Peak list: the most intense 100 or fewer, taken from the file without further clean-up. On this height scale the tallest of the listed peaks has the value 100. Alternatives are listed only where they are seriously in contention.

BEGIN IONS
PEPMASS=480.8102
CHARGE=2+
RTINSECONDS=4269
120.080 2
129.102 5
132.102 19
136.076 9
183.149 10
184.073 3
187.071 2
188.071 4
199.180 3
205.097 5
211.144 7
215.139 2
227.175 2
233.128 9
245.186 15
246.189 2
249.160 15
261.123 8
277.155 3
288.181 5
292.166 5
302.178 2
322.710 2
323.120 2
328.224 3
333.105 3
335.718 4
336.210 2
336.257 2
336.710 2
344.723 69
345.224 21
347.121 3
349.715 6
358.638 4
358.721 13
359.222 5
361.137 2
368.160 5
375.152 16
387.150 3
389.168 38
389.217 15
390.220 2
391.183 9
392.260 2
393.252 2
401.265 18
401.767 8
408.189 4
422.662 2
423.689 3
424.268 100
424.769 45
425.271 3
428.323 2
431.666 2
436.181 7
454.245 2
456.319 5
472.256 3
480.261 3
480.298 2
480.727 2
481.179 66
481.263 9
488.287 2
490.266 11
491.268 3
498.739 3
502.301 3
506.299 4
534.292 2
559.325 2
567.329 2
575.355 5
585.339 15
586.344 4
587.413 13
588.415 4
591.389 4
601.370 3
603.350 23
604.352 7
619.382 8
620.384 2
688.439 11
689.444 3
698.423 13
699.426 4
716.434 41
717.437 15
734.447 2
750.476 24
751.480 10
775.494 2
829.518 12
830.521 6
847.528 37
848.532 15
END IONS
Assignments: {"132.102": "y1", "136.076": "imm Y", "183.149": "a2", "211.144": "b2", "215.139": "TI internal", "227.175": "y2-H2O", "233.128": "PY-CO internal", "245.186": "y2", "246.189": "y2 13C", "261.123": "PY internal", "292.166": "YK internal", "302.178": "b5++", "328.224": "TIL internal", "349.715": "b6-H2O++", "358.721": "b6++", "359.222": "b6++ 13C", "389.217": "PYK internal", "390.220": "PYK internal 13C", "424.268": "y7++", "424.769": "y7++ 13C", "425.271": "y7++ 13C2", "456.319": "KTIL internal", "490.266": "PYKT internal", "491.268": "PYKT internal 13C", "502.301": "b4", "506.299": "YKTI internal", "575.355": "a5", "585.339": "b5-H2O", "586.344": "b5-H2O 13C", "587.413": "y5", "588.415": "y5 13C", "603.350": "b5", "604.352": "b5 13C", "688.439": "a6", "689.444": "a6 13C", "698.423": "b6-H2O", "699.426": "b6-H2O 13C", "716.434": "b6", "717.437": "b6 13C", "750.476": "y6", "751.480": "y6 13C", "829.518": "b7", "830.521": "b7 13C", "847.528": "y7", "848.532": "y7 13C"}
Possible identities: {"IPYKTILL": 0.99}
Elemental formula: C48H81N9O11
Theoretical neutral mass: 959.6056 Da
Error: +0.3 ppm
Matched intensity: 59%
Backbone bonds with an ion: 7 of 7
Source protein: Afadin (AFDN, P55196)
Protein positions: 261-268
Organism: Homo sapiens
Observed mass: 959.606 Da
Residues the ladder does not order: none

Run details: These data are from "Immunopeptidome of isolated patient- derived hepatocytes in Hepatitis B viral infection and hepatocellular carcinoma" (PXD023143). The sample under study is from Homo sapiens. Experimental condition: extract: HLA-I bound peptides (immunoprecipitation). The peptides went into the measurement without being digested by a protease. The peptide ions were fragmented by HCD; the mass spectrometer was Orbitrap Fusion Lumos.